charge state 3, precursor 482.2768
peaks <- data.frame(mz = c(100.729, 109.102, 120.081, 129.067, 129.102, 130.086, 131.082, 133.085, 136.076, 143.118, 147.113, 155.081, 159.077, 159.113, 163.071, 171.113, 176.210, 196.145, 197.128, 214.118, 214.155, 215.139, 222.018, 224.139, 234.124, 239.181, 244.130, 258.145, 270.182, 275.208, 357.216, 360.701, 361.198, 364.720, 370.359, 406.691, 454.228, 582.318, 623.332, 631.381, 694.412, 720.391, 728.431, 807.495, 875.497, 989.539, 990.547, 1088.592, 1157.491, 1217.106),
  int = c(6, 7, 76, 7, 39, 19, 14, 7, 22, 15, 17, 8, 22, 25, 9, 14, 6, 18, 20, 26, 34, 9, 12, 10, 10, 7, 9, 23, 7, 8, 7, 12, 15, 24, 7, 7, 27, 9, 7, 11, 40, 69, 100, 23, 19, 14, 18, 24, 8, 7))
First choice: VSGIVNFPGLADKK
Est. probability: 99%
Error: +0.0 ppm; Cleavages seen: 8 of 13; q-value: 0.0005; Protein's organism: Flavobacterium johnsoniae; Precursor neutral mass: 1443.809 Da; Order not fixed by the main ion series: V1-G3, G9-D12
Fragment matches:
120.081	F immonium
129.102	y1-H2O
130.086	y1-NH3
147.113	y1
159.113	a2
244.130	b3
258.145	int SGI
270.182	int GIV
275.208	y2
357.216	b4
364.720	y7^2+
454.228	int PGLAD
631.381	y6
728.431	y7
875.497	y8
989.539	y9

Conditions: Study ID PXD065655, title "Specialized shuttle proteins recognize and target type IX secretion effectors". Sample: Flavobacterium johnsoniae. Experimental condition: strain: CJ1827 (streptomycin-resistant derivative of ATCC 17061); material: cell lysate; medium: Casitone Yeast Extract (CYE); extract: anti-GFP co-immunoprecipitation after DSSO cross-linking. The protein sample was treated with trypsin for digestion. Spectra were acquired on Q Exactive Plus. Peaks come from MaxQuant's processed lists, in which most multiply charged fragments are given as 1+.